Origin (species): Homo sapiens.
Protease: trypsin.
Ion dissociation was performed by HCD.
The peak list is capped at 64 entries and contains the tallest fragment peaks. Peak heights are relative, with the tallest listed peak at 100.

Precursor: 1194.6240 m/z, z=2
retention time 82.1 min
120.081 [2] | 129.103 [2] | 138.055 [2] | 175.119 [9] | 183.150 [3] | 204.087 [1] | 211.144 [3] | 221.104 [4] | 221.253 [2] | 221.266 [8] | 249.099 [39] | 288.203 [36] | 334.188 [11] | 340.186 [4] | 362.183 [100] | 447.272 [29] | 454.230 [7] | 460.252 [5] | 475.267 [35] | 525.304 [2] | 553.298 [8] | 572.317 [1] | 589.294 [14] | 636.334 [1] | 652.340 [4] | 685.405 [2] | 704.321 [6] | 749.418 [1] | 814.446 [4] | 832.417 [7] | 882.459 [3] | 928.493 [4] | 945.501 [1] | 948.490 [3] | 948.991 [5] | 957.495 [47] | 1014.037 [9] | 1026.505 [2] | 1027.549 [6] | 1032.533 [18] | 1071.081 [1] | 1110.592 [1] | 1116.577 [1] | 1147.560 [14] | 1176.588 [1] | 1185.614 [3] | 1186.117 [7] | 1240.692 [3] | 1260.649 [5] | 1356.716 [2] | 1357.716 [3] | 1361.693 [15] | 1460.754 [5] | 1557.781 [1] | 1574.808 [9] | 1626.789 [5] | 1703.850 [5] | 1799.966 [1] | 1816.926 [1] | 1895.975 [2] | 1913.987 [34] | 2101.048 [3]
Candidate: (-17.03)-QHIIPLENVTIDSIKDEGDLR 99%
Modified residues: cyclisation to pyroglutamate on the N-terminus | Chemical formula: C104H170N28O36 | Monoisotopic mass: 2387.2333 Da | Precursor error: +0.1 ppm | Neutral mass: 2387.233 Da
Fragment assignments: 175.119 -> y1; 183.150 -> internal IP-28; 211.144 -> internal IP; 221.104 -> a2; 249.099 -> b2; 288.203 -> y2; 334.188 -> a3; 340.186 -> internal PLE; 362.183 -> b3; 447.272 -> a4; 454.230 -> internal PLEN; 460.252 -> y4; 475.267 -> b4; 553.298 -> internal PLENV; 572.317 -> b5; 589.294 -> y5; 685.405 -> b6; 704.321 -> y6; 814.446 -> b7; 832.417 -> y7; 928.493 -> b8; 945.501 -> y8; 948.490 -> y17-18^2+; 948.991 -> y17-17^2+; 957.495 -> y17^2+; 1014.037 -> y18^2+; 1027.549 -> b9; 1032.533 -> y9; 1110.592 -> b10-18; 1147.560 -> y10; 1185.614 -> prec-18^2+; 1186.117 -> prec-17^2+; 1260.649 -> y11; 1356.716 -> b12; 1357.716 -> b12 isotope; 1361.693 -> y12; 1460.754 -> y13; 1557.781 -> y14-17; 1574.808 -> y14; 1703.850 -> y15; 1799.966 -> b16; 1816.926 -> y16; 1895.975 -> y17-18; 1913.987 -> y17; 2101.048 -> b19